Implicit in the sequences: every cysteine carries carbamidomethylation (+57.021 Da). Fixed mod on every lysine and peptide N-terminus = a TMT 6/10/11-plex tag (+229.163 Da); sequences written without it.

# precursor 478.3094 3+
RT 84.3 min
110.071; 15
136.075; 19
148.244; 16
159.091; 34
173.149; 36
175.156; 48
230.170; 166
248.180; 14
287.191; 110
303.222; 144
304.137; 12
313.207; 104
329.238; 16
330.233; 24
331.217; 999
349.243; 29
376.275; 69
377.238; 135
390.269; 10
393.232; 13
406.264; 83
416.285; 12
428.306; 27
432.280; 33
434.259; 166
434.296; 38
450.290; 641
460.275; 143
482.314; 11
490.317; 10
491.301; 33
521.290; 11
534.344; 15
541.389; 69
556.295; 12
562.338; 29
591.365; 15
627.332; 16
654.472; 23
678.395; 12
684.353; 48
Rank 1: VVLITSGGTK (0.90)
Modifications: only the fixed ones
Formula: C59[13C]8H119N13[15N]2O18
Calculated monoisotopic mass: 1431.9067 Da
Error: -0.2 ppm
Bonds covered: 8 of 9
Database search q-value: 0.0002
Protein's organism: Felis catus
Residues the ladder does not order: G8-T9
Assignments: 230.170 = cleaved tag, 329.238 = b1, 376.275 = y1, 428.306 = b2, 534.344 = y3, 541.389 = b3, 591.365 = y4, 654.472 = b4, 678.395 = y5

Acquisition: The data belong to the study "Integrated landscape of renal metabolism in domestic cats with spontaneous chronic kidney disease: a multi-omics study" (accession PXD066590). Species of origin: Felis catus. Conditions of this sample: material: kidney cortex. Proteolysis: trypsin. These spectra were measured on Orbitrap Fusion Lumos.